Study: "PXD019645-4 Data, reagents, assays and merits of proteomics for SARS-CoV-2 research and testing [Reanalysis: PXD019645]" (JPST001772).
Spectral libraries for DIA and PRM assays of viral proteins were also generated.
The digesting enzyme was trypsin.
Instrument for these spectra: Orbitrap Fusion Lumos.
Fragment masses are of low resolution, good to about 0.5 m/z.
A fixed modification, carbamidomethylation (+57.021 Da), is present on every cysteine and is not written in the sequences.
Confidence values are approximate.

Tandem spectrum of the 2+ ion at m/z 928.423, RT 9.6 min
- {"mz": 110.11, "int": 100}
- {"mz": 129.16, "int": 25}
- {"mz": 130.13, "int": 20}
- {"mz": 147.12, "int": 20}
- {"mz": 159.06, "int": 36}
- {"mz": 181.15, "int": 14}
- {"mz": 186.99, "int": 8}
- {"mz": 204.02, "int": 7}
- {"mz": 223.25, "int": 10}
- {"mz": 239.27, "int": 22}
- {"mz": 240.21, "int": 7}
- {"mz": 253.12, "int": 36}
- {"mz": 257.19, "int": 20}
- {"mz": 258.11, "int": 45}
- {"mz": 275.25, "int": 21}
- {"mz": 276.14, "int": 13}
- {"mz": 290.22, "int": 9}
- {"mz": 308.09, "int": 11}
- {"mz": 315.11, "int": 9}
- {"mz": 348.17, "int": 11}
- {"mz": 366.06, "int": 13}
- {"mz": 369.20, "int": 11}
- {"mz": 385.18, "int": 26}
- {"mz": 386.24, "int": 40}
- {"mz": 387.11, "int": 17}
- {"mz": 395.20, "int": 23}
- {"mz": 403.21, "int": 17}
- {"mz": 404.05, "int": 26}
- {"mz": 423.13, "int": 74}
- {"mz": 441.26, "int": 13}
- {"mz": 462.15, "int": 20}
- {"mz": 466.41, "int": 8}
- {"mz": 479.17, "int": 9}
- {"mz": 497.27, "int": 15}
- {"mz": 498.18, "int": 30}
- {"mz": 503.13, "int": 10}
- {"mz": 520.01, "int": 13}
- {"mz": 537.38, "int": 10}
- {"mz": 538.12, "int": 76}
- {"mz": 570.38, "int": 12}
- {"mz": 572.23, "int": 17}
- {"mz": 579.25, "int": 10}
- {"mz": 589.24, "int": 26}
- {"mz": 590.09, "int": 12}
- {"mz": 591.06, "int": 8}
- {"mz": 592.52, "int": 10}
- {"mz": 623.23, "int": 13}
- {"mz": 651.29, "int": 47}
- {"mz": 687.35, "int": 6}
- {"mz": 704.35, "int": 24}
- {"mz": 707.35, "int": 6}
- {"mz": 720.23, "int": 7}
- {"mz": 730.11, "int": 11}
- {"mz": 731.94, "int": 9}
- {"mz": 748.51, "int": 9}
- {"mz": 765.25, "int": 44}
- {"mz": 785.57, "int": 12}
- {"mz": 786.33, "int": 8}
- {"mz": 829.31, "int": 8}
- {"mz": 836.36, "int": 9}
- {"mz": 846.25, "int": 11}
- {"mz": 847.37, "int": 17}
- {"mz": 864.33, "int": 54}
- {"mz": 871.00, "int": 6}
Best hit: DGLHDLNVQCDWQQK - 99%
Mods: only the fixed ones; Molecular formula: C78H118N24O27S; Matched intensity: 54%; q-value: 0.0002; Measured neutral mass: 1854.831 Da; Order not shown by the fragments: G2-H4, V8-C10
Fragment matches: y(1) = 147.12 | y(2) = 275.25 | y(3) = 403.21 | y(4) = 589.24 | y(5) = 704.35 | y(14)^2 = 871.00 | b(4) = 423.13 | b(5) = 538.12 | b(6) = 651.29 | b(7) = 765.25 | y(3)-18 = 385.18 | y(4)-17 = 572.23 | y(5)-17 = 687.35 | a(3) = 258.11 | a(4) = 395.20 | a(6) = 623.23 | b(8)-17 or y(6)-17 = 847.37 | y(6) or b(8) = 864.33 | Imm-H = 110.11 | Imm-W = 159.06 | y(4) M+1 = 590.09